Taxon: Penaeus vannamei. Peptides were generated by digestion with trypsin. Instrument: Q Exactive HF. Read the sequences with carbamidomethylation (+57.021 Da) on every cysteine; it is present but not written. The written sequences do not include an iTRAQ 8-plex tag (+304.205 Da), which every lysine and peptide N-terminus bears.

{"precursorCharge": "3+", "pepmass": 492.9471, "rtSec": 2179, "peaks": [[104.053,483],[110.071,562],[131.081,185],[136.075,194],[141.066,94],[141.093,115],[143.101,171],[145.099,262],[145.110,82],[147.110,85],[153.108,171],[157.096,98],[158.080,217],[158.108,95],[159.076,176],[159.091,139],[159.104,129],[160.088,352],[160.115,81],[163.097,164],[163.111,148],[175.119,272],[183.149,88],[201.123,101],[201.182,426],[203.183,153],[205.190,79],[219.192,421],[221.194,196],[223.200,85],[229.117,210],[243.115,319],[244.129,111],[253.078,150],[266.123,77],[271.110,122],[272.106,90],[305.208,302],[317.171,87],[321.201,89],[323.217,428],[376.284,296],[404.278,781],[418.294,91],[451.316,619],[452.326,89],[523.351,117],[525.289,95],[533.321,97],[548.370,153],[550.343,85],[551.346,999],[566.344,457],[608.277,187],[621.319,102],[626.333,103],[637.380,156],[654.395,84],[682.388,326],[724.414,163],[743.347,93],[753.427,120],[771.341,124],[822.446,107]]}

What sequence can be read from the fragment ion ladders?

The neutral mass calculated from the precursor m/z 492.9471 and charge 3+ is 1475.819 Da.

We read the y series from the C-terminus, starting from water plus a proton (19.018):
y1 451.316: +432.298 = K(+304.21)
y2 566.344: +115.028 = D
y3 637.380: +71.036 = A
y4 724.414: +87.034 = S
End of the y ladder to MH+: 752.41 = a gap, not read here

b series, read from the N-terminus, beginning at a proton (1.007):
b1 404.278: +403.271 = V with the terminal +304.21
b2 551.346: +147.068 = F
b3 682.388: +131.042 = M
b4 753.427: +71.039 = A

Peptide matched to the spectrum: VFMASADK, computed mass 1475.827 Da.

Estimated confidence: almost certain
Explained peaks: 451.32 -> y1; 566.34 -> y2; 637.38 -> y3; 724.41 -> y4; 404.28 -> b1; 551.35 -> b2; 682.39 -> b3; 753.43 -> b4; 822.45 -> b5-18; 376.28 -> a1; 523.35 -> a2; 654.40 -> a3; 104.05 -> Imm-M